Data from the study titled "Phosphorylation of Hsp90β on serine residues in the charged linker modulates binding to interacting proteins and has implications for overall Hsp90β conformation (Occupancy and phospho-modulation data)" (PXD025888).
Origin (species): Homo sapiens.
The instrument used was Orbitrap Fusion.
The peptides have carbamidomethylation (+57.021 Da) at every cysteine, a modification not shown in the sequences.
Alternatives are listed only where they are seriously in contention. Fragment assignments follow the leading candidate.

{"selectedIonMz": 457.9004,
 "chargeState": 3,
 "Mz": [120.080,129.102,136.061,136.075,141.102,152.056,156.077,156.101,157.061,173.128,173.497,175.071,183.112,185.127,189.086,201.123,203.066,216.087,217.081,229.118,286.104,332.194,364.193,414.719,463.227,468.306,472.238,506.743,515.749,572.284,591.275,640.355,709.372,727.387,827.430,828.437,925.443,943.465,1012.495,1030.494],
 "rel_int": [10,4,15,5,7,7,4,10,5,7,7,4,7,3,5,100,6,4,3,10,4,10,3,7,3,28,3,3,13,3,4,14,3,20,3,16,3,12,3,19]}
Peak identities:
y3 +FR(+10.01)K(+8.01) 468.306
y5 +GD 640.355
y6 +S 727.387
y6^2+ 364.193
y7 +T 828.437
y7^2+ 414.719
y8 +D 943.465
y8^2+ 472.238
y9 +S 1030.494
y9^2+ 515.749
y10^2+ +I 572.284
b2 +DI 229.118
y6-H2O 709.372
y8-H2O 925.443
y8-H2O^2+ 463.227
y9-H2O 1012.495
y9-H2O^2+ 506.743
a2 201.123
internal-SD-CO 175.071
internal-TS 189.086
internal-SD 203.066
internal-DT 217.081
immonium F 120.080
Candidate sequences: {"DIISDTSGDFR(+10.01)K(+8.01)": "99%"}
Modified residues: a heavy SILAC label on R11 and a heavy SILAC label on K12 | Elemental formula: C45[13C]12H92N10[15N]6O22 | Calculated monoisotopic mass: 1370.6797 Da | Measured neutral mass: 1370.679 Da | Residues the ladder does not order: D1-I2, G8-D9, F10-K12